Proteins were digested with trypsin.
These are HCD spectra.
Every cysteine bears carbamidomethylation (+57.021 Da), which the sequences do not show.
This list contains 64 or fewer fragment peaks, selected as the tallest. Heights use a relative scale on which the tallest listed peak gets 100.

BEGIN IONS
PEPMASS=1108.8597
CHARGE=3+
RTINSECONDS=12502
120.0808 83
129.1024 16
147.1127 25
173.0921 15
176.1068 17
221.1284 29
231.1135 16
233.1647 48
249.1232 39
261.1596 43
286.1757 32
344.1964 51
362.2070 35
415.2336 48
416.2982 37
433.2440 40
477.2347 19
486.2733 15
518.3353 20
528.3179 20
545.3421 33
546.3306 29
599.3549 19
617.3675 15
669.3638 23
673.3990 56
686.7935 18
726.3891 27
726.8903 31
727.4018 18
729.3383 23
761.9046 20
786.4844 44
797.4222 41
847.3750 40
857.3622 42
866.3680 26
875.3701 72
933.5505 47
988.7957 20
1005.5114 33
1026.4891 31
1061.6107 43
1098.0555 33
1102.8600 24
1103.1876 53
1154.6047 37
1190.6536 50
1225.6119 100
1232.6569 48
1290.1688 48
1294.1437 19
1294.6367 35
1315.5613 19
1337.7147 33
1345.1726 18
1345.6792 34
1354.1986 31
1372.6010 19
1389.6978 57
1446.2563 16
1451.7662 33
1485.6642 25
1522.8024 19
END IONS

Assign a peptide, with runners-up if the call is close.
* FTLDCTHPVEDGIMDAANFEQFLQERIK, probability 99%

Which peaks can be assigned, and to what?
147.11 = y1 | 416.30 = y3 | 545.34 = y4 | 673.40 = y5 | 786.48 = y6 | 933.55 = y7 | 1061.61 = y8 | 1190.65 = y9 | 1337.71 = y10 | 669.36 = y10(2+) | 1451.77 = y11 | 726.39 = y11(2+) | 1522.80 = y12 | 761.90 = y12(2+) | 797.42 = y13(2+) | 1005.51 = y17(2+) | 1225.61 = y21(2+) | 1294.14 = y22(2+) | 249.12 = b2 | 362.21 = b3 | 477.23 = b4 | 875.37 = b7 | 1315.56 = b11 | 686.79 = b12(2+) | 1485.66 = b13 | 866.37 = b15(2+) | 129.10 = y1-18 | 528.32 = y4-17 | 231.11 = b2-18 | 344.20 = b3-18 | 857.36 = b7-18 | 221.13 = a2 | 847.38 = a7 | 1102.86 = precursor-18(3+) | 1103.19 = precursor-17(3+) | 233.16 = internal-FL-28 | 261.16 = internal-FL | 120.08 = imm(F) | 726.89 = y11(2+) 13C | 1294.64 = y22(2+) 13C